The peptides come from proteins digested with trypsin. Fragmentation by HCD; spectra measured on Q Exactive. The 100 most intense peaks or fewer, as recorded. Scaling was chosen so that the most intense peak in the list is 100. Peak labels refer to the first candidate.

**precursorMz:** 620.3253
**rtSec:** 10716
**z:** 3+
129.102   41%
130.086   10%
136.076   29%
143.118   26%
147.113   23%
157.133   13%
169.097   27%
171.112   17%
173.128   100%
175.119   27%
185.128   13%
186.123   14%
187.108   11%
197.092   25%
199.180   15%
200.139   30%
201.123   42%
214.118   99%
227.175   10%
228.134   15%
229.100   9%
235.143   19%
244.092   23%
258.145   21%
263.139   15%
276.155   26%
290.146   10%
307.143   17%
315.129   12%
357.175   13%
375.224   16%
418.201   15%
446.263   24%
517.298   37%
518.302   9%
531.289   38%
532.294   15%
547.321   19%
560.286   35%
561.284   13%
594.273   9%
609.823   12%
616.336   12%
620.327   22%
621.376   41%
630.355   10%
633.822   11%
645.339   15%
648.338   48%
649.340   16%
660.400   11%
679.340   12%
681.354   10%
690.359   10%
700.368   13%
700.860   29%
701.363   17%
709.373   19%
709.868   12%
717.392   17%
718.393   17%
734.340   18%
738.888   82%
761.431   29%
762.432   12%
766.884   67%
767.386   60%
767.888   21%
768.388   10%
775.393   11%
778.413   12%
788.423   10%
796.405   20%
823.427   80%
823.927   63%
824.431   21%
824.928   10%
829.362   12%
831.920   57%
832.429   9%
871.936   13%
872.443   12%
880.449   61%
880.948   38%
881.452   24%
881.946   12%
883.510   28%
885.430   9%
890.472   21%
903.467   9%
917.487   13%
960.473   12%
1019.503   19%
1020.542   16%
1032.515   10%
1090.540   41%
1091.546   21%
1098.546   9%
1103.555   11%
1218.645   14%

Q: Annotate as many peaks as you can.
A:
- 147.11: y1
- 276.16: y2
- 375.22: y3
- 446.26: y4
- 517.30: y5
- 648.34: y6
- 761.43: y7
- 890.47: y8
- 1019.50: y9
- 1090.54: y10
- 1218.65: y11
- 609.82: y11++
- 645.34: y12++
- 709.37: y13++
- 766.88: y14++
- 823.43: y15++
- 880.45: y16++
- 214.12: b2
- 1098.55: b10
- 129.10: y1-H2O
- 130.09: y1-NH3
- 258.15: y2-H2O
- 700.37: y13-H2O++
- 700.86: y13-NH3++
- 871.94: y16-NH3++
- 197.09: b2-NH3
- 186.12: a2
- 620.33: precursor+++
- 315.13: internal-DQA
- 357.18: internal-IDQ
- 518.30: y5 iso1
- 649.34: y6 iso1
- 701.36: y13-NH3++ iso1
- 762.43: y7 iso1
- 767.39: y14++ iso1
- 767.89: y14++ iso2
- 768.39: y14++ iso3
- 823.93: y15++ iso1
- 824.43: y15++ iso2
- 824.93: y15++ iso3
- 872.44: y16-NH3++ iso1
- 880.95: y16++ iso1
- 881.45: y16++ iso2
- 881.95: y16++ iso3
- 1091.55: y10 iso1

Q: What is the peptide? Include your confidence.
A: VNIDQAKAEELMAAVEK
Certainty: 99%

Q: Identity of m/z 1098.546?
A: m/z 1098.546 is identified as b10, representing the first 10 residues (VNIDQAKAEE), charge 1+.

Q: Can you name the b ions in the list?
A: b2 and b10.

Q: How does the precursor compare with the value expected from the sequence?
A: Referenced to the computed m/z of 620.3241, the error is +1.9 ppm.